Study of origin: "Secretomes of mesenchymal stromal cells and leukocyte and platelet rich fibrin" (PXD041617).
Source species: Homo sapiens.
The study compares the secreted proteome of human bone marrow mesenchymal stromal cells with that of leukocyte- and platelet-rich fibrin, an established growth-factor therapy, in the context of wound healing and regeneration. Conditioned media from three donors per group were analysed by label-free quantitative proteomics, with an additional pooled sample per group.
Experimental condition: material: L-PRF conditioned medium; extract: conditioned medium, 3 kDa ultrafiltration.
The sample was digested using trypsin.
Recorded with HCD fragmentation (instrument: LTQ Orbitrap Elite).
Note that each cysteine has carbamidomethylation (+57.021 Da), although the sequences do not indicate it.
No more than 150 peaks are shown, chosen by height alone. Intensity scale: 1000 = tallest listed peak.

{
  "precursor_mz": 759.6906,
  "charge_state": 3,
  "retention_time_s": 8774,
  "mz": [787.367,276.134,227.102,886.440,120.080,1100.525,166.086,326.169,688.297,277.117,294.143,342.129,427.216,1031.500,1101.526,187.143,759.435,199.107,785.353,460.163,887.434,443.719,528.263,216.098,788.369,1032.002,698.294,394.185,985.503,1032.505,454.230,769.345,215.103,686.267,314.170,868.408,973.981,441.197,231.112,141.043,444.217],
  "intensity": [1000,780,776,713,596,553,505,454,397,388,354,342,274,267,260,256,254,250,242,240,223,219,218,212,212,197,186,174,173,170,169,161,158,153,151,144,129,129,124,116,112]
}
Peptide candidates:
1. TPEVTCVVVDVSQEDPEVQF - firm
Modifications: only the fixed ones
Chemical formula: C98H153N23O37S
Calculated monoisotopic mass: 2276.0518 Da
Precursor error: -0.8 ppm
Bonds covered: 10 of 19
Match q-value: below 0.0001
Observed mass: 2276.050 Da
Identified fragments: 166.086 = y1 | 294.143 = y2 | 199.107 = b2 | 427.216 = b4 | 528.263 = b5 | 688.297 = b6 | 787.367 = b7 | 886.440 = b8 | 985.503 = b9 | 1100.525 = b10 | 276.134 = y2-H2O | 277.117 = y2-NH3 | 769.345 = b7-H2O | 868.408 = b8-H2O | 215.103 = int(VD) | 216.098 = int(SQ) | 227.102 = int(PE) | 314.170 = int(VVD) | 326.169 = int(PEV) | 342.129 = int(EDP) | 441.197 = int(DPEV) | 454.230 = int(PEVQ) | 460.163 = int(SQED) | 120.080 = imm. F | 788.369 = b7 isotope | 1101.526 = b10 isotope